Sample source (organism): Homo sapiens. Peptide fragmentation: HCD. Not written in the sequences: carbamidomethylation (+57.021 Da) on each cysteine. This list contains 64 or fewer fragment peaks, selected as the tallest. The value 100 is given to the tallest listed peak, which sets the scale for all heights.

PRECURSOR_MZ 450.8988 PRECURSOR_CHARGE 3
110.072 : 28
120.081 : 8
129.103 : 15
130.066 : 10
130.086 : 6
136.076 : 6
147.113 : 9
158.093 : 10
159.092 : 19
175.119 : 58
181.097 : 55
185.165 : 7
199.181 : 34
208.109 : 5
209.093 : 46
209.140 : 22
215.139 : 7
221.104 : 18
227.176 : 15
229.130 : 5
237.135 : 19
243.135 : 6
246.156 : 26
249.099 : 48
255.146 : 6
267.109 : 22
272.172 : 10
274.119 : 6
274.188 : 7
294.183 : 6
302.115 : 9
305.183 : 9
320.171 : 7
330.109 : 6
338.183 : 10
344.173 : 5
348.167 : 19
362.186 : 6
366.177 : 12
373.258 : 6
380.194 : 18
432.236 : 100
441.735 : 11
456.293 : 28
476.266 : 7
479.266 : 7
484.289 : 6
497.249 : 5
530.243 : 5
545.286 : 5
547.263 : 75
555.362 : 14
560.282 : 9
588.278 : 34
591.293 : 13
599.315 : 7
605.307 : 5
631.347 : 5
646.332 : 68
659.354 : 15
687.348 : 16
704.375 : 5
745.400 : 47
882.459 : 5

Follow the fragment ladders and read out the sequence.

Precursor (3+) at m/z 450.8988: neutral mass 1349.675 Da.

We read the y series from the C-terminus, starting from water plus a proton (19.018):
y1 175.119: +156.101 = R
y2 246.156: +71.037 = A
y3 432.236: +186.080 = W
y4 547.263: +115.027 = D
y5 646.332: +99.069 = V
y6 745.400: +99.068 = V
y7 882.459: +137.059 = H
Delta (MH+ - last y): 468.22 = a stretch of undetermined residues

Together the steps give <468.22>HVVDWAR, with each open stretch written as its mass.

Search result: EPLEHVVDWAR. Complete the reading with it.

EPLE weighs 468.222, for the gap of 468.22.
The peptide's calculated mass is 1349.673 Da.

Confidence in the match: 99%
Peaks accounted for:
y3: 432.236
y4: 547.263
y5: 646.332
y1: 175.119
EH-H2O internal: 249.099
y6: 745.400
b2-H2O: 209.093
b5-H2O: 588.278
H immonium: 110.072
y2: 246.156
EH internal: 267.109
HV-CO internal: 209.140
EHV-H2O internal: 348.167
HV internal: 237.135
W immonium: 159.092
LEH internal: 380.194
b6-H2O: 687.348
EHV internal: 366.177
y7^2: 441.735
y1-NH3: 158.093
DW internal: 302.115
LEHV internal: 479.266
LE-CO internal: 215.139
DW-CO internal: 274.119
LE internal: 243.135
y7: 882.459
y2-NH3: 229.130
y3-NH3^2: 208.109
y8-H2O^2: 497.249